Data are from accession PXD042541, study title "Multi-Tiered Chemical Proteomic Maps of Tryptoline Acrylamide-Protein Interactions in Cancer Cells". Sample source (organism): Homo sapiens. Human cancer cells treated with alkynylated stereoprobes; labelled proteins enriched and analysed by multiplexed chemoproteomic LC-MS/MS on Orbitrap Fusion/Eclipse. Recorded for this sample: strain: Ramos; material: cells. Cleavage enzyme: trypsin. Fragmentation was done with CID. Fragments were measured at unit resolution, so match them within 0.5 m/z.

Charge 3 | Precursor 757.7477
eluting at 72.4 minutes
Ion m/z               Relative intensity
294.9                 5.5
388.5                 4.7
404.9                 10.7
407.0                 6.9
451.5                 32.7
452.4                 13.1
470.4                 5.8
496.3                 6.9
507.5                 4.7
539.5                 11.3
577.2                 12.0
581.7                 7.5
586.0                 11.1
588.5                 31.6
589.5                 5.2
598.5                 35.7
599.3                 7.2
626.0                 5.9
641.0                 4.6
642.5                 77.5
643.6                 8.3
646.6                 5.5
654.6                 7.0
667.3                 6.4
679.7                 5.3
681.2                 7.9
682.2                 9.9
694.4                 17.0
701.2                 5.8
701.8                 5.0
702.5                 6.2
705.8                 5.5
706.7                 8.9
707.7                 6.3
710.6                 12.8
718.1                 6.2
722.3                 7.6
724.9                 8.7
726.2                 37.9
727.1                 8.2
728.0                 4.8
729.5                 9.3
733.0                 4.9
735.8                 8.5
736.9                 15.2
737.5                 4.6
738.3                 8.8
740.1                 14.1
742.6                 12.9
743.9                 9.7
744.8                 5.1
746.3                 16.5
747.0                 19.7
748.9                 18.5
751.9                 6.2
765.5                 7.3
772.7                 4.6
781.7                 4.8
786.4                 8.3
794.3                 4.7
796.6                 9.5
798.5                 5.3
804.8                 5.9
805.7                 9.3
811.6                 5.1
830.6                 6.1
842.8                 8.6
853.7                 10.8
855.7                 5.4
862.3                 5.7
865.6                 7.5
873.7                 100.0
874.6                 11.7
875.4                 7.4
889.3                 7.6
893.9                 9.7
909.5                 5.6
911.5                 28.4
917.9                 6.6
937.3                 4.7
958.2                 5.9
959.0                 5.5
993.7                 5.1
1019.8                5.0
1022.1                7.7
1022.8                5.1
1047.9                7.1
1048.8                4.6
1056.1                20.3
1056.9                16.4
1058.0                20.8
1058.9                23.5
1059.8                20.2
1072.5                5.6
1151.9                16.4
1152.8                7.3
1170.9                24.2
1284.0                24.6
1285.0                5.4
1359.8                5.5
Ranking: {"(+304.21)-FELAQEEYQQLHK(+304.21)": "fairly confident, 90%"}
Modified residues: a TMTpro tag on the N-terminus and a TMTpro tag on K13; Molecular formula: C91[13C]14H161N21[15N]4O30; Bonds covered: 7 of 12; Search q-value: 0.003; From protein: Protein WWC3 (WWC3, Q9ULE0); Residues: 174-186; Organism: Homo sapiens; Observed mass: 2270.221 Da
Fragment matches: {"y_1": 451.5, "y_2": 588.5, "b_3": 694.4, "b_7": 1151.9, "b_11(2+)": 842.8, "b_4": 765.5, "b_7 M+1": 1152.8, "y_2 M+1": 589.5, "b_6": 1022.8, "y_4-18": 811.6, "y_3": 701.8}